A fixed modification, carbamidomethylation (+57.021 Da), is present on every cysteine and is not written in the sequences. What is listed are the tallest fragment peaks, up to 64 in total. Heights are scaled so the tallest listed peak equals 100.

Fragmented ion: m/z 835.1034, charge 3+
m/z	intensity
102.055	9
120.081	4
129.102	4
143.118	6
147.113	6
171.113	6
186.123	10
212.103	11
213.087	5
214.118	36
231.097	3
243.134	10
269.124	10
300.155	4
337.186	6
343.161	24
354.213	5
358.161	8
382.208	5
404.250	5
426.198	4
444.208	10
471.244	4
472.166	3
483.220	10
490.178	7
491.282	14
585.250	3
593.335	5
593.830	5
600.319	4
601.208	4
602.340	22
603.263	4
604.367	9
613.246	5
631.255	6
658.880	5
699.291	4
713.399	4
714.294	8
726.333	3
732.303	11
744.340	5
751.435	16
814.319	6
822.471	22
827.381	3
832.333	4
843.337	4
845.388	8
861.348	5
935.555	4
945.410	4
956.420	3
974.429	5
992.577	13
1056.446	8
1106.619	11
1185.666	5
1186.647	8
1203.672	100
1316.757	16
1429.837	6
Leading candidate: [+43.0058]-GIETGSEDLEILPNGLAFISSGLK
Conf.: 0.99
Chemical formula: C110H179N27O39
Mass error: +1.2 ppm
Fragment assignments:
102.055	9	immonium E
120.081	4	immonium F
129.102	4	y1-18
143.118	6	GL-28 internal
147.113	6	y1
171.113	6	GL internal
186.123	10	a2
212.103	11	PN internal
213.087	5	ET-18 internal
214.118	36	b2
231.097	3	ET internal
243.134	10	IE internal
269.124	10	PNG internal
300.155	4	?
337.186	6	?
343.161	24	b3
354.213	5	?
358.161	8	EDL internal
382.208	5	LPNG internal
404.250	5	y4
426.198	4	b4-18
444.208	10	b4
471.244	4	DLEI internal
472.166	3	?
483.220	10	b5-18
490.178	7	?
491.282	14	y5
585.250	3	?
593.335	5	y12-18^2
593.830	5	y12-17^2
600.319	4	?
601.208	4	?
602.340	22	y12^2
603.263	4	?
604.367	9	y6
613.246	5	?
631.255	6	?
658.880	5	y13^2
699.291	4	b7-18
713.399	4	?
714.294	8	?
726.333	3	?
732.303	11	?
744.340	5	?
751.435	16	y7
814.319	6	b8-18
822.471	22	y8
827.381	3	?
832.333	4	b8
843.337	4	?
845.388	8	?
861.348	5	?
935.555	4	y9
945.410	4	b9
956.420	3	?
974.429	5	?
992.577	13	y10
1056.446	8	b10-18
1106.619	11	y11
1185.666	5	y12-18
1186.647	8	y12-17
1203.672	100	y12
1316.757	16	y13
1429.837	6	y14

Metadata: Species sampled: Homo sapiens. The sample: extract: depleted plasma, basic reversed-phase peptide fraction; fraction: 5. The enzyme used for digestion was trypsin. The fragments were produced by HCD.